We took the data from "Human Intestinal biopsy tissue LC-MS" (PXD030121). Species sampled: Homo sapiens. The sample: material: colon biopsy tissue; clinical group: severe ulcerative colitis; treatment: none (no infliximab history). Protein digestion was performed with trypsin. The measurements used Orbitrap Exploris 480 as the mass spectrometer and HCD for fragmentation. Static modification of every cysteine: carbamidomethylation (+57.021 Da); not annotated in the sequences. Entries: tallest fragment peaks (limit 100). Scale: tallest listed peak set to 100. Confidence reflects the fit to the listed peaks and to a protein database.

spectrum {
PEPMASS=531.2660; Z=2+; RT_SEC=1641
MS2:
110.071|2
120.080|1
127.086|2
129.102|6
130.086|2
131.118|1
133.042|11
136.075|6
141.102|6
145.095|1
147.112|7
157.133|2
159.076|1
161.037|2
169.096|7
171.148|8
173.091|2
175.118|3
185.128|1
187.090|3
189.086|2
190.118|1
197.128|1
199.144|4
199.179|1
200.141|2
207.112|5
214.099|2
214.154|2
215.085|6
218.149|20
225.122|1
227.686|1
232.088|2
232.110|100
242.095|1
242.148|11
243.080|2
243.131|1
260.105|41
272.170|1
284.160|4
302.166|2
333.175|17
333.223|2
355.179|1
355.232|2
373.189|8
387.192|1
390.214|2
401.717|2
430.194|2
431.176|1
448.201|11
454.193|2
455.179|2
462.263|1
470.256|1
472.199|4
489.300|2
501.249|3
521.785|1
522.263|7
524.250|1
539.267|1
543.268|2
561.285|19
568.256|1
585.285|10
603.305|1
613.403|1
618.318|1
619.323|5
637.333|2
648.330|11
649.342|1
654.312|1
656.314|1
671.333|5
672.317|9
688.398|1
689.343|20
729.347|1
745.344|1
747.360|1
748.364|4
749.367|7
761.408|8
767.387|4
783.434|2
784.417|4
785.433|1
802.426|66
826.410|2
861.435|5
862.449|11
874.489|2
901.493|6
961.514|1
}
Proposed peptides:
- CVLQIDN[Deamidated]AK [0.99]
PTMs: deamidation on N7 | Chemical formula: C44H76N12O16S | Calculated monoisotopic mass: 1060.5223 Da | Error: -4.6 ppm | Bond coverage: 8 of 8 | Protein: Keratin, type I cytoskeletal 20 (KRT20, P35900) | Residues: 141-149 | Species: Homo sapiens
Interpreted peaks:
129.102	y1-H2O
130.086	y1-NH3
133.042	a1
147.112	y1
214.154	int. LQ-CO
218.149	y2
232.110	a2
242.095	b2-H2O
242.148	int. LQ
260.105	b2
333.175	y3
355.179	b3-H2O
355.232	int. LQI
373.189	b3
401.717	y7++
430.194	y4-H2O
431.176	y4-NH3
448.201	y4
470.256	int. LQID
472.199	int. QIDN[Deamidated]
501.249	b4
522.263	prec-H2O++
561.285	y5
671.333	y6-H2O
672.317	y6-NH3
689.343	y6
784.417	y7-H2O
802.426	y7
901.493	y8